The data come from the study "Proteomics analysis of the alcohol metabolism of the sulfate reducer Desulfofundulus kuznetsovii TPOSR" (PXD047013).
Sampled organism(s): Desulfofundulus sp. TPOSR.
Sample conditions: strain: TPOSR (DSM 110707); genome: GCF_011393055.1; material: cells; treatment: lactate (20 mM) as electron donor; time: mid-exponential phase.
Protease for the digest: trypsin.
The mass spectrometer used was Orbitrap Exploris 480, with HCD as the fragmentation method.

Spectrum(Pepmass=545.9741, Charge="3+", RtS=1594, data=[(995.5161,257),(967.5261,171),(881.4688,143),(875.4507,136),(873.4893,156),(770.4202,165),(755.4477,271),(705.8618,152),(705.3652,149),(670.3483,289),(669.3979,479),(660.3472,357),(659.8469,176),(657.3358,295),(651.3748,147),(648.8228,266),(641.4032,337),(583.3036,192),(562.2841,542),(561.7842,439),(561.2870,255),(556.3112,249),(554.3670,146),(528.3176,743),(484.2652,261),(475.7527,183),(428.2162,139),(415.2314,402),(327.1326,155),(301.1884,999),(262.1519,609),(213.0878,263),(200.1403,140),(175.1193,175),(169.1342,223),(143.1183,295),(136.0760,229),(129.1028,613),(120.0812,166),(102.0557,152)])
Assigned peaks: y3 +PGK 301.1884; y4 +N 415.2314; y5 +L 528.3176; y6 +L 641.4032; y7 +N 755.4477; y9 +PD 967.5261; y9²⁺ 484.2652; b5 554.3670; b6 +D 669.3979; b8 +PD 881.4688; b9 +N 995.5161; y1-H2O 129.1028; y9-NH3²⁺ 475.7527; b6-H2O 651.3748; b12-NH3²⁺ 659.8469; int DP 213.0878; int PDN 327.1326; int QALD 428.2162
Proposed peptides:
#1 IKQALDPDNLLNPGK (confidence 0.99)
Calculated mass: 1634.8992 Da; Intensity explained: 51%; Bond coverage: 7 of 14; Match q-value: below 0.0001; Measured neutral mass: 1634.900 Da; Residues the ladder does not order: I1-L5, P7-D8, P13-K15